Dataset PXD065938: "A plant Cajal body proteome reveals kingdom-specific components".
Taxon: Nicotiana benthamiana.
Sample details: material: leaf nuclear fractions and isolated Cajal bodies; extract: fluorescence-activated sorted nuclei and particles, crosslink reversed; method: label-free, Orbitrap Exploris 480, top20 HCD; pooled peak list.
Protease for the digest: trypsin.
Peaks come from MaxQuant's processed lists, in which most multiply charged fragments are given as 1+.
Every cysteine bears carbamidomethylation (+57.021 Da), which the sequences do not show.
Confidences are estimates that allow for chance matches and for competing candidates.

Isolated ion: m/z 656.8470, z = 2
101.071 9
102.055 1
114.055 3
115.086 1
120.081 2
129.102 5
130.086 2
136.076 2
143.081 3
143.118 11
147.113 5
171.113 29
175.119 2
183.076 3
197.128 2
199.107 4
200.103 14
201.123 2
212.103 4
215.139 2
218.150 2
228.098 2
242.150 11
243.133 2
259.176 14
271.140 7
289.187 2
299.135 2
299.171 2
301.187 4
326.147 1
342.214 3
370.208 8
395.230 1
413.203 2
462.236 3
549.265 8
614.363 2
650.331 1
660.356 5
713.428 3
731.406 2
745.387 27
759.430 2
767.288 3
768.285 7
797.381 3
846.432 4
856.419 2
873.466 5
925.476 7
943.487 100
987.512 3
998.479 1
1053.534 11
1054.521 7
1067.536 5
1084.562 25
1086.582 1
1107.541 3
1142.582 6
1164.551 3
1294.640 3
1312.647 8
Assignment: VAAQPTPVSWEK
Certainty: 99%
Alternative assignments: none
Molecular formula: C60H93N15O18
Matched intensity: 67%
Precursor neutral mass: 1311.679 Da
Labelled peaks: 147.113 y1 +K; 462.236 y3 +WE; 549.265 y4 +S; 745.387 y6 +PV; 846.432 y7 +T; 943.487 y8 +P; 1142.582 y10 +AQ; 171.113 b2 +VA; 242.150 b3 +A; 370.208 b4 +Q; 129.102 y1-H2O; 130.086 y1-NH3; 925.476 y8-H2O; 1053.534 y9-H2O; 1054.521 y9-NH3; 143.118 a2; 342.214 a4; 115.086 int AA-CO; 143.081 int AA; 197.128 int PV; 199.107 int PT; 200.103 int AQ; 271.140 int AAQ; 395.230 int PTPV; 101.071 imm(Q); 102.055 imm(E)